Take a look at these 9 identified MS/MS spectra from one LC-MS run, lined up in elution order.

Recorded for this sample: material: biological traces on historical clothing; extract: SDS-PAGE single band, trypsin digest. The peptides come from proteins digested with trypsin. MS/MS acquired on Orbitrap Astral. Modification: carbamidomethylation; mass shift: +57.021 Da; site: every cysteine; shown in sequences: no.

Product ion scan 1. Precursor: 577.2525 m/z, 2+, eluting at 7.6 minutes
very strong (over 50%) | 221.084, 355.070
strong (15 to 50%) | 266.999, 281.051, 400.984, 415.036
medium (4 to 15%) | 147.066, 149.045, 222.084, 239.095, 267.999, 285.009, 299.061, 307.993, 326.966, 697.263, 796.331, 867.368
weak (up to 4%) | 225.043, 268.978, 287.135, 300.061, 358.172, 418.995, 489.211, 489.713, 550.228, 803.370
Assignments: 550.228 is y5; 697.263 is y6; 796.331 is y7; 867.368 is y8; 287.135 is b3; 358.172 is b4; 803.370 is y8-CH4SO; 489.211 is y9-H2O^2+; 489.713 is y9-H2O^2+ isotope
Best hit: ASQAVM(ox)GCGEK
Conf.: probable
Modifications: oxidation on M6; Precursor error: +0.1 ppm; Matched intensity: 9%; Cleavages seen: 4 of 10; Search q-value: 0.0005; Observed mass: 1152.490 Da

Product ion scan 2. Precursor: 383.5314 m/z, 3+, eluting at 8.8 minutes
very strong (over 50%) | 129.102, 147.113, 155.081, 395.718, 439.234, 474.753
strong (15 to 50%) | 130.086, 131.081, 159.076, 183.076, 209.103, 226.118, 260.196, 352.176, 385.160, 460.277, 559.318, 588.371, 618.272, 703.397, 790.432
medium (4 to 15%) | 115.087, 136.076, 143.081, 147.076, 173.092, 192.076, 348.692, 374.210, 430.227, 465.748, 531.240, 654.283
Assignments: 147.113 is y1; 260.196 is y2; 460.277 is y4; 588.371 is y5; 703.397 is y6; 790.432 is y7; 395.718 is y7^2+; 439.234 is y8^2+; 474.753 is y9^2+; 129.102 is y1-H2O; 130.086 is y1-NH3; 430.227 is y8-H2O^2+; 465.748 is y9-H2O^2+; 183.076 is b2-H2O; 173.092 is a2; 115.087 is internal AA-CO; 131.081 is internal AS-CO; 143.081 is internal AA; 159.076 is internal AS
Best hit: EAASSDKAELK
Conf.: confident
Modifications: none; Precursor error: +0.3 ppm; Matched intensity: 67%; Cleavages seen: 8 of 10; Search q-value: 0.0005; Observed mass: 1147.572 Da

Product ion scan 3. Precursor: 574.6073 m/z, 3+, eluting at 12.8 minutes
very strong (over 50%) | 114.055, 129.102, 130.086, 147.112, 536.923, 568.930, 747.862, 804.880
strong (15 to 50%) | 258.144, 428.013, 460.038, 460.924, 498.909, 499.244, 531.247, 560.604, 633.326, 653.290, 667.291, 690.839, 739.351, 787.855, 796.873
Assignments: 147.112 is y1; 633.326 is y10^2+; 690.839 is y11^2+; 747.862 is y12^2+; 498.909 is y12^3+; 804.880 is y13^2+; 536.923 is y13^3+; 114.055 is b1; 667.291 is b11^2+; 129.102 is y1-H2O; 130.086 is y1-NH3; 258.144 is y2-H2O; 739.351 is y12-NH3^2+; 568.930 is precursor-NH3^3+; 499.244 is y12^3+ isotope
Best hit: (ac)-ANNDQKRDEGYIEK
Conf.: probable
Modifications: acetylation on the N-terminus; Precursor error: -0.9 ppm; Matched intensity: 76%; Cleavages seen: 6 of 13; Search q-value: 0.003; Observed mass: 1720.800 Da

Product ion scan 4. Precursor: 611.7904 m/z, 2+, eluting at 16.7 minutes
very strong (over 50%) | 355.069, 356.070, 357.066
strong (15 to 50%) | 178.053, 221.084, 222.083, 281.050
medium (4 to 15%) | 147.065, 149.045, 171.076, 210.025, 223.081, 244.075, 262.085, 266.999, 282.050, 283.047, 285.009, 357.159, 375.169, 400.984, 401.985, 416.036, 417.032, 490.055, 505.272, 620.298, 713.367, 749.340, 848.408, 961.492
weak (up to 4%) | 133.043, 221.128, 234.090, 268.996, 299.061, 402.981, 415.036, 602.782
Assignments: 505.272 is y5; 620.298 is y6; 749.340 is y7; 848.408 is y8; 961.492 is y9; 262.085 is b2; 375.169 is b3; 244.075 is b2-H2O; 357.159 is b3-H2O; 133.043 is a1; 234.090 is a2; 602.782 is precursor-H2O^2+
Best hit: CTLVEDASATR
Conf.: probable
Modifications: only the fixed ones; Precursor error: +0.2 ppm; Matched intensity: 13%; Cleavages seen: 5 of 10; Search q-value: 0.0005; Observed mass: 1221.566 Da

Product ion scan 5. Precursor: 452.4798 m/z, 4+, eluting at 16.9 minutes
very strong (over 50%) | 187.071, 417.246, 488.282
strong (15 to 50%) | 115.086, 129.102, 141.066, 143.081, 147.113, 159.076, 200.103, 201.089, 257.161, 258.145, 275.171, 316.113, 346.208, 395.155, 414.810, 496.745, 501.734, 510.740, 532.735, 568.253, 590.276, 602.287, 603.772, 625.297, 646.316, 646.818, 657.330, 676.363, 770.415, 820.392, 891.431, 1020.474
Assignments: 147.113 is y1; 275.171 is y2; 346.208 is y3; 417.246 is y4; 488.282 is y5; 187.071 is b2; 316.113 is b3; 1020.474 is b9; 510.740 is b9^2+; 568.253 is b10^2+; 603.772 is b11^2+; 129.102 is y1-H2O; 257.161 is y2-H2O; 258.145 is y2-NH3; 501.734 is b9-H2O^2+; 159.076 is a2; 115.086 is internal AA-CO; 143.081 is internal AA; 200.103 is internal AQ; 201.089 is internal EA
Best hit: ADEAYRKADDALAAAQK
Conf.: confident
Modifications: none; Precursor error: -0.4 ppm; Matched intensity: 71%; Cleavages seen: 10 of 16; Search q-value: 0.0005; Observed mass: 1805.890 Da

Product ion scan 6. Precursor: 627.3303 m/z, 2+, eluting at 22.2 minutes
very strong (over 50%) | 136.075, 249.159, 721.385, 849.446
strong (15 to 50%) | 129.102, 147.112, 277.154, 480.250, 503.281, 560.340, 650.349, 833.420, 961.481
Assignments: 147.112 is y1; 503.281 is y4; 650.349 is y5; 721.385 is y6; 849.446 is y7; 277.154 is b2; 129.102 is y1-H2O; 480.250 is y8-H2O^2+; 249.159 is a2; 136.075 is immonium Y
Best hit: IYQQAFNELK
Conf.: confident
Modifications: none; Precursor error: +0.7 ppm; Matched intensity: 82%; Cleavages seen: 6 of 9; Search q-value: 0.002; Observed mass: 1252.646 Da

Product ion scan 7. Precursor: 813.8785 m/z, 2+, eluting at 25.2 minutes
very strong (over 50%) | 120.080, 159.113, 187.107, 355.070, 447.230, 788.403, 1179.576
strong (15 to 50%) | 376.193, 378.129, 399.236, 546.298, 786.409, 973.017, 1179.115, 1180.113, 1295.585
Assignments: 376.193 is y3; 447.230 is y4; 546.298 is y5; 788.403 is y7; 187.107 is b2; 159.113 is a2; 378.129 is internal FDD; 120.080 is immonium F
Best hit: SVFDDFQNQVASNR
Conf.: probable
Modifications: none; Precursor error: -0.6 ppm; Matched intensity: 63%; Cleavages seen: 5 of 13; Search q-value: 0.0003; Observed mass: 1625.742 Da

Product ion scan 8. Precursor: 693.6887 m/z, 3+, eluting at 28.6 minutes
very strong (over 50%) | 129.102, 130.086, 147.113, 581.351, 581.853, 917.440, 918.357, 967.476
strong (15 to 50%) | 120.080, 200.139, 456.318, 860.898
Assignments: 147.113 is y1; 581.351 is y10^2+; 918.357 is b7; 860.898 is b14^2+; 917.440 is b15^2+; 129.102 is y1-H2O; 130.086 is y1-NH3; 120.080 is immonium F; 581.853 is y10^2+ isotope
Best hit: WSDREEDFRTEVLGLVK
Conf.: probable
Modifications: none; Precursor error: +0.5 ppm; Matched intensity: 81%; Cleavages seen: 4 of 16; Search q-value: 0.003; Observed mass: 2078.044 Da

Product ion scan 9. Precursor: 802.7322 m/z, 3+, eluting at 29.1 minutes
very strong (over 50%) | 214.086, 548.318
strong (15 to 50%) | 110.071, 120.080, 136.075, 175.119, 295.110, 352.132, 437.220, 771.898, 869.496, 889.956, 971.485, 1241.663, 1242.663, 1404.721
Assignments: 175.119 is y1; 548.318 is y4; 869.496 is y7; 1241.663 is y11; 1404.721 is y12; 889.956 is y16^2+; 971.485 is y17^2+; 295.110 is b2; 352.132 is b3; 110.071 is immonium H; 120.080 is immonium F; 136.075 is immonium Y
Best hit: FM(ox)GLYTSSVYGESVHAIPYIR
Conf.: probable
Modifications: oxidation on M2; Precursor error: +0.9 ppm; Matched intensity: 69%; Cleavages seen: 9 of 20; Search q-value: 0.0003; Observed mass: 2405.175 Da